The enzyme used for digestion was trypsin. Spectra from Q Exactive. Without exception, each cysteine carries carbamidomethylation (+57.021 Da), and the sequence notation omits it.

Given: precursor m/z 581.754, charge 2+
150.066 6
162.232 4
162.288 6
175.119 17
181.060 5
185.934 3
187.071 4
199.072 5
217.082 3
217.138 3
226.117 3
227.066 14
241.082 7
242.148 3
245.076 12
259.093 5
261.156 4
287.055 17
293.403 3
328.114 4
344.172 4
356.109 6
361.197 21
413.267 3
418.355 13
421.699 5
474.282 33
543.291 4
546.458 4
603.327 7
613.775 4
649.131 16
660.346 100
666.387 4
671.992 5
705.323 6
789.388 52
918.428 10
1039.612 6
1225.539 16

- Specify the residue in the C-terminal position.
  R, arginine.

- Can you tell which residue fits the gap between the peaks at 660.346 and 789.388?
  The two peaks differ by 129.042; this matches glutamate (E), residue mass 129.043.

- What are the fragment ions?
  175.12: y1 +R
361.20: y2 +W
474.28: y3 +L
603.33: y4 +E
660.35: y5 +G
789.39: y6 +E
918.43: y7 +E
245.08: b2 +ED
344.17: y2-NH3
227.07: b2-H2O
356.11: b3-H2O
217.08: a2
187.07: int. EG
241.08: int. EE-H2O
259.09: int. EE

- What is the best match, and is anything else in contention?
  EDEEGELWR 0.99

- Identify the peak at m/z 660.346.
  mz=660.346; ion=y5; description=the last 5 residues (GELWR), charge 1+